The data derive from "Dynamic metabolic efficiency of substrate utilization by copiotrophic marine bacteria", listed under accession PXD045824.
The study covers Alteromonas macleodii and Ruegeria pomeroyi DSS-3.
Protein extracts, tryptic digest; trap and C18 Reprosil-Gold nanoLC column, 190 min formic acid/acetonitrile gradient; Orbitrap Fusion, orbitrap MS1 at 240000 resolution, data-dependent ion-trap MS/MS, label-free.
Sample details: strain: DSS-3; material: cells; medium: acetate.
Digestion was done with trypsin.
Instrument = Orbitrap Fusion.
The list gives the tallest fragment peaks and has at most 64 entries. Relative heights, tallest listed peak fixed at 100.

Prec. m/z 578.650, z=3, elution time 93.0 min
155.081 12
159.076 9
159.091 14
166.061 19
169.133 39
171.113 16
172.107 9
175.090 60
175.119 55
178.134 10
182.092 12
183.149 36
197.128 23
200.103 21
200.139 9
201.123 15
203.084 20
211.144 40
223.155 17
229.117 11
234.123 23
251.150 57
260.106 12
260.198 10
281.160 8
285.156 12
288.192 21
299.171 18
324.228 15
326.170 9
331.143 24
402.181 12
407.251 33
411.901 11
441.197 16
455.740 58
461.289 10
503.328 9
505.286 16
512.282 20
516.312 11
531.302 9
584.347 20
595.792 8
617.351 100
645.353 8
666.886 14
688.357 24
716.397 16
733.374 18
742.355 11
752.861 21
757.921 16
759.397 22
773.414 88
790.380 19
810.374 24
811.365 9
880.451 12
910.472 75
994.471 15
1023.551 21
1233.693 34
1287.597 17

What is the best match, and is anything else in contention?
AMQAVPLLHGAEVIER (0.99)

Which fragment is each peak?
169.133 [int(VP-CO)], 171.113 [int(AV)], 172.107 [int(QA-CO)], 175.090 [a2], 175.119 [y1], 183.149 [int(PL-CO)], 197.128 [int(VP)], 200.103 [int(QA)], 201.123 [int(EV-CO)], 203.084 [b2], 211.144 [int(PL)], 223.155 [int(LH-CO)], 229.117 [int(EV)], 251.150 [int(LH)], 260.106 [int(MQ)], 299.171 [int(QAV)], 324.228 [int(PLL)], 331.143 [b3], 402.181 [b4], 455.740 [y8^2], 461.289 [int(PLLH)], 512.282 [y9^2], 516.312 [y4], 617.351 [y11^2], 645.353 [y5], 666.886 [y12^2], 716.397 [y6], 757.921 [y14-NH3^2], 773.414 [y7], 910.472 [y8], 1023.551 [y9], 1233.693 [y11]

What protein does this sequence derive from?
Oxidoreductase, FAD-binding protein (SPO3552, Q5LML1, Ruegeria pomeroyi), residues 266 to 281.

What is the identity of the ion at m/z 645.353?
m/z 645.353 represents y5, namely the last 5 residues (EVIER), charge 1+.

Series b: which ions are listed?
b2, b3 and b4.